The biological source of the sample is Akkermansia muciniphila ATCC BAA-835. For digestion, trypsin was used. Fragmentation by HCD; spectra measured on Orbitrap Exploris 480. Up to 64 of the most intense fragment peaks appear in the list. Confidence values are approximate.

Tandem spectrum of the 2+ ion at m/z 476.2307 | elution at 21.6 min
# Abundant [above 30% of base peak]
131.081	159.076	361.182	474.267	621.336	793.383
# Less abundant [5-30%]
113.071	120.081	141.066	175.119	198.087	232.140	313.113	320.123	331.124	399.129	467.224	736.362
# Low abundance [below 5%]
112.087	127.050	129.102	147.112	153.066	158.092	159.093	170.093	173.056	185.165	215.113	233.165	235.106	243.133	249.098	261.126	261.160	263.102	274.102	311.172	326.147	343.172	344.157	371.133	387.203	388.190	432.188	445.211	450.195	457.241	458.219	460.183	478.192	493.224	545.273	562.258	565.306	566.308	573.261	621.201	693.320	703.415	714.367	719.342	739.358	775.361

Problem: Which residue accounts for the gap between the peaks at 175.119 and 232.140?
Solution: A residue mass of 57.021, that of glycine (G), matches the observed gap of 57.021.

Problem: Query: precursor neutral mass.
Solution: Subtract 1.00728 from the m/z and multiply the result by 2: 950.447 Da.

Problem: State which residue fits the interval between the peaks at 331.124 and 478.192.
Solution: The two peaks differ by 147.068; this matches phenylalanine (F), residue mass 147.068.

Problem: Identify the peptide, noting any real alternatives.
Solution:
1. GTGDFLEGR [very high]

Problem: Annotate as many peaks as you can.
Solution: 793.383 y7, 621.336 y5, 474.267 y4, 361.182 y3, 131.081 a2, 159.076 b2, 736.362 y6, 232.140 y2, 120.081 imm(F), 198.087 b3-H2O, 141.066 b2-H2O, 467.224 precursor-H2O 2+, 175.119 y1, 313.113 b4-H2O, 331.124 b4, 320.123 internal GDF, 274.102 internal TGD, 311.172 y5 2+, 460.183 b5-H2O, 233.165 internal FL-CO, 343.172 y3-H2O, 215.113 y2-NH3, 478.192 b5, 344.157 y3-NH3, 158.092 y1-NH3, 388.190 y7-H2O 2+, 261.160 internal FL, 457.241 y4-NH3, 243.133 internal LE, 173.056 internal GD, 235.106 internal DF-CO, 450.195 a5, 573.261 b6-H2O, 263.102 internal DF, 719.342 y6-NH3, 112.087 imm(R-NH3)

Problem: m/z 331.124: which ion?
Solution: m/z 331.124 is assigned as b4, that is, the first 4 residues (GTGD), charge 1+.

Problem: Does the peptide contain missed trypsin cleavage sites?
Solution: Missed sites: 0.

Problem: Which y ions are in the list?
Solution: y1, y2, y3, y4, y5, y6 and y7.

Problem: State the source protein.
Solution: Cytidyltransferase-related domain protein (Amuc_1591, B2ULM4), residues 240 to 248.